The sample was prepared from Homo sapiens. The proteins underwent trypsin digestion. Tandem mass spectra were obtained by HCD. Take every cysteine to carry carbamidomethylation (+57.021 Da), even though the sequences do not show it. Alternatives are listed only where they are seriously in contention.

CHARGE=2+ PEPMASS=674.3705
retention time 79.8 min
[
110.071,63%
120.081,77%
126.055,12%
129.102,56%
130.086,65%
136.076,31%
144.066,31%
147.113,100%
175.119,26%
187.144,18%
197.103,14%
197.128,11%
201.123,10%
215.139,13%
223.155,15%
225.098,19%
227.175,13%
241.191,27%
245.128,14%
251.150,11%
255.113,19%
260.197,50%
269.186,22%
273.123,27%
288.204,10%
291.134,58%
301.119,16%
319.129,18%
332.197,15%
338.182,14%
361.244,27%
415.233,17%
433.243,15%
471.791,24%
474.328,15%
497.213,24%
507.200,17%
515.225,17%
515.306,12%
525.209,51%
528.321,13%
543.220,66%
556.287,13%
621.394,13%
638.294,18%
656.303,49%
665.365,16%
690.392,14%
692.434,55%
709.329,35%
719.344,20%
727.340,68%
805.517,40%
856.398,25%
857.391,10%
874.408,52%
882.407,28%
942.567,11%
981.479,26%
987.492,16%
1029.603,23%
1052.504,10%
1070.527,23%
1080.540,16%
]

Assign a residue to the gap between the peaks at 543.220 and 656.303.
Gap of 113.083 observed, consistent with residue mass 113.084 for leucine or isoleucine (L/I).

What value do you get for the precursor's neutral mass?
Subtract 1.00728 from the m/z and multiply the result by 2: 1346.726 Da.

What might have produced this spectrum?
(ac)-EFSHIAFLTIK
Certainty: 99%

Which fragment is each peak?
110.07 H immonium
120.08 F immonium
129.10 y(1)-H2O
130.09 y(1)-NH3
144.07 a(1)
147.11 y(1)
187.14 LT-CO internal
197.10 SH-CO internal
197.13 LT-H2O internal
215.14 LT internal
223.16 HI-CO internal
225.10 SH internal
251.15 HI internal
260.20 y(2)
291.13 a(2)
301.12 b(2)-H2O
319.13 b(2)
332.20 IAF internal
338.18 SHI internal
361.24 y(3)
433.24 AFLT internal
471.79 y(8)++
474.33 y(4)
515.23 a(4)
515.31 y(9)++
525.21 b(4)-H2O
543.22 b(4)
621.39 y(5)
638.29 b(5)-H2O
656.30 b(5)
665.37 parent-H2O++
692.43 y(6)
709.33 b(6)-H2O
727.34 b(6)
805.52 y(7)
856.40 b(7)-H2O
874.41 b(7)
987.49 b(8)
1029.60 y(9)
1070.53 b(9)-H2O

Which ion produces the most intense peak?
Assignment for m/z 147.113: y(1), i.e. the last residue (K), charge 1+.

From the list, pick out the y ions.
y1, y2, y3, y4, y5, y6, y7, y8 and y9.